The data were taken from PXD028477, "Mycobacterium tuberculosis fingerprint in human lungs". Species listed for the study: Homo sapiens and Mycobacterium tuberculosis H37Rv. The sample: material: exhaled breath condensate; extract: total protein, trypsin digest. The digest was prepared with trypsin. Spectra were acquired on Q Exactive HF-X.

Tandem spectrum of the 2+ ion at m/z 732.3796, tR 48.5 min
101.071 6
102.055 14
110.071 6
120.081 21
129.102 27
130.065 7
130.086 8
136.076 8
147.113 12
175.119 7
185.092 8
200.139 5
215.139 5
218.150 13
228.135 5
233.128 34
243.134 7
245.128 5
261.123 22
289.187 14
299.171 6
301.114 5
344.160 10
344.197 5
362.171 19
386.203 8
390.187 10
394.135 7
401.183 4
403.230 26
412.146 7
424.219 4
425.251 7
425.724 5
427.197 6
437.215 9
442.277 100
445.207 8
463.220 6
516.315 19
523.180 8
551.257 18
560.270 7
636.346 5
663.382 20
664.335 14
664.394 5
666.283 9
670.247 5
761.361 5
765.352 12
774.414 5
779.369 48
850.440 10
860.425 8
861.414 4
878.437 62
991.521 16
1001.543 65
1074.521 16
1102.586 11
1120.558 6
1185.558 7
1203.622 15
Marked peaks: 175.119 (y1), 442.277 (y4), 1001.543 (y9), 1102.586 (y10), 1203.622 (y11), 261.123 (b2), 362.171 (b3), 463.220 (b4), 560.270 (b5), 425.251 (y4-17), 344.160 (b3-18), 445.207 (b4-18), 233.128 (a2), 344.197 (int PFV), 120.081 (imm(F)), 136.076 (imm(Y))
Ranking:
#1 PYTTPFVTDPGLR: almost certain, 99%
Modified residues: none; Elemental formula: C68H102N16O20; Calculated mass: 1462.7456 Da; Precursor mass error: -0.7 ppm; Matched intensity: 39%; Bond coverage: 6 of 12; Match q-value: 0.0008; Protein's organism: Mycobacterium tuberculosis; Neutral mass: 1462.745 Da; Order not shown by the fragments: P1-Y2, F6-D9, P10-L12